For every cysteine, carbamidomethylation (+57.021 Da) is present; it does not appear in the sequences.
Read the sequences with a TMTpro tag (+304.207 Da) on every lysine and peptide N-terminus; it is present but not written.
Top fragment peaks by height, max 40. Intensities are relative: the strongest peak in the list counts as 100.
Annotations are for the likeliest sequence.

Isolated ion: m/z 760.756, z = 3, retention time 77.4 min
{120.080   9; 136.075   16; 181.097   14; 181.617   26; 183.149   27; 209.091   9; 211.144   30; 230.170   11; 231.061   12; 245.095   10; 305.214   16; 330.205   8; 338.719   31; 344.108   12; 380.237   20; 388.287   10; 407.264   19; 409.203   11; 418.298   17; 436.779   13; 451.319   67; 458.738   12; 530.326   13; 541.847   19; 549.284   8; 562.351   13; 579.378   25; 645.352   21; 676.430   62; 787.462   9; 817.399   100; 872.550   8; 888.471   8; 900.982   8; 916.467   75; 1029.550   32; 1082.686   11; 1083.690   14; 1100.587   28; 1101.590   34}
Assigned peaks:
| m/z | ion |
|---|---|
| 451.319 | y1 +K |
| 579.378 | y2 +Q |
| 676.430 | y3 +P |
| 338.719 | y3++ |
| 530.326 | b2 +PQ |
| 645.352 | b3 +D |
| 817.399 | b5 +GD |
| 916.467 | b6 +V |
| 1029.550 | b7 +I |
| 1100.587 | b8 +A |
| 562.351 | y2-NH3 |
| 330.205 | y3-NH3++ |
| 380.237 | y4-H3PO4++ |
| 872.550 | y5-H3PO4 |
| 436.779 | y5-H3PO4++ |
| 1082.686 | y7-H3PO4 |
| 541.847 | y7-H3PO4++ |
| 888.471 | a6 |
| 183.149 | PL-CO internal |
| 211.144 | PL internal |
| 305.214 | cleaved tag |
| 1083.690 | y7-H3PO4 M+1 |
| 1101.590 | b8 M+1 |
Peptide matches:
#1 PQDGDVIAPLIT[+79.9663]PQK [confident, 99%]
Modified residues: phosphorylation on T12
Bonds covered: 9 of 14
From protein: Deoxynucleoside triphosphate triphosphohydrolase SAMHD1 (SAMHD1, Q9Y3Z3)
Protein positions: 581-595
Order taken from the database: P1-Q2, G4-D5, P9-T12

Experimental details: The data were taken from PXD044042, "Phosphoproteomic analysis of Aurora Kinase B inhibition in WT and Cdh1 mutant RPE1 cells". Organism(s): Homo sapiens. Experimental condition: strain: RPE1; material: cells; tmt mix: wild type and Cdh1 mutant, barasertib and untreated. The peptides result from digestion with trypsin. Spectra were recorded on Orbitrap Eclipse using HCD fragmentation.